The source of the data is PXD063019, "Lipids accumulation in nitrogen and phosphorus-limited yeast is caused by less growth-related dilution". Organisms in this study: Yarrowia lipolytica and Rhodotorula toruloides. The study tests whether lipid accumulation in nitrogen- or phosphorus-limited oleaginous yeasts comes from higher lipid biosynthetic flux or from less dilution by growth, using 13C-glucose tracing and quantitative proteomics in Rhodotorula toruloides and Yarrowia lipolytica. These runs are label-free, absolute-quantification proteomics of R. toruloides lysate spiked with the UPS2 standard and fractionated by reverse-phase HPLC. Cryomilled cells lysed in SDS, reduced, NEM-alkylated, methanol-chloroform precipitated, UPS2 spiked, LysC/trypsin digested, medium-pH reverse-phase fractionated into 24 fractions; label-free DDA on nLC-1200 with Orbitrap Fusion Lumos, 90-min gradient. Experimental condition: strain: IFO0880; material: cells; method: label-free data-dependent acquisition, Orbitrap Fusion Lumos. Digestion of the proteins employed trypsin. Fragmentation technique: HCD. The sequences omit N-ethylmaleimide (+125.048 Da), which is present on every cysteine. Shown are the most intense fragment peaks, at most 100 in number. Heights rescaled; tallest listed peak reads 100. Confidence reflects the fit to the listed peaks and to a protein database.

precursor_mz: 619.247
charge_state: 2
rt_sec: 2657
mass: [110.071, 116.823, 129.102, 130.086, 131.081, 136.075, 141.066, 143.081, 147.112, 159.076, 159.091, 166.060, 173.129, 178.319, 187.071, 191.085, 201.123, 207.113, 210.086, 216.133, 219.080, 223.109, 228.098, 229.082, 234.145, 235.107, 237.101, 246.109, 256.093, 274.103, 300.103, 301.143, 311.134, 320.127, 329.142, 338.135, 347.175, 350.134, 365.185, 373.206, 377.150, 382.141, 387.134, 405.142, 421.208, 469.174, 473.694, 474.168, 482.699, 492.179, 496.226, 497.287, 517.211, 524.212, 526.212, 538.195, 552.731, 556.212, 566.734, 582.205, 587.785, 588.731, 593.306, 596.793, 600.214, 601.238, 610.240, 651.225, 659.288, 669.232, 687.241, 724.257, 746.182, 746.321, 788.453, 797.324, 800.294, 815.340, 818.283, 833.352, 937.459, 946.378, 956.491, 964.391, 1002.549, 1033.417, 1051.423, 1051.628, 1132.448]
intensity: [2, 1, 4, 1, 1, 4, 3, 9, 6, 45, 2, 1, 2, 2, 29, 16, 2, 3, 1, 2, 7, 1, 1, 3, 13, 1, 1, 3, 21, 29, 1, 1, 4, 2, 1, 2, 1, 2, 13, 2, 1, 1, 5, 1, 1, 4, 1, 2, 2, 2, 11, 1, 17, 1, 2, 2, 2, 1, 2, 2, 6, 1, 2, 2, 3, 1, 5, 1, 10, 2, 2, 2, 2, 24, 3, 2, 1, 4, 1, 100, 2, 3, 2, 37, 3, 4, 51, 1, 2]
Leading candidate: DASMSSYMMSK
Est. probability: 99%
Modifications: none | Elemental formula: C49H80N12O19S3 | Calculated monoisotopic mass: 1236.4825 Da | Share of listed intensity explained: 83% | Backbone bonds with an ion: 9 of 10 | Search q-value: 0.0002 | Precursor neutral mass: 1236.479 Da | Order taken from the database: D1-A2
Annotated peaks:
y1-H2O	129.10
y1-NH3	130.09
immonium Y	136.08
y1	147.11
a2	159.08
b2	187.07
int SM-CO	191.09
y2-H2O	216.13
int SM	219.08
y2	234.15
a3	246.11
b3-H2O	256.09
b3	274.10
int SSY	338.14
y3-H2O	347.18
y3	365.19
a4	377.15
int SYM	382.14
b4-H2O	387.13
b4	405.14
int MSSY	469.17
y8-H2O++	473.69
b5-H2O	474.17
y8++	482.70
b5	492.18
y4	496.23
y9-H2O++	517.21
y9++	526.21
y10-H2O++	552.73
parent-H2O++	610.24
y5	659.29
b7-H2O	724.26
y6	746.32
y7-H2O	815.34
y7	833.35
y8-H2O	946.38
y8	964.39
y9-H2O	1033.42
y9	1051.42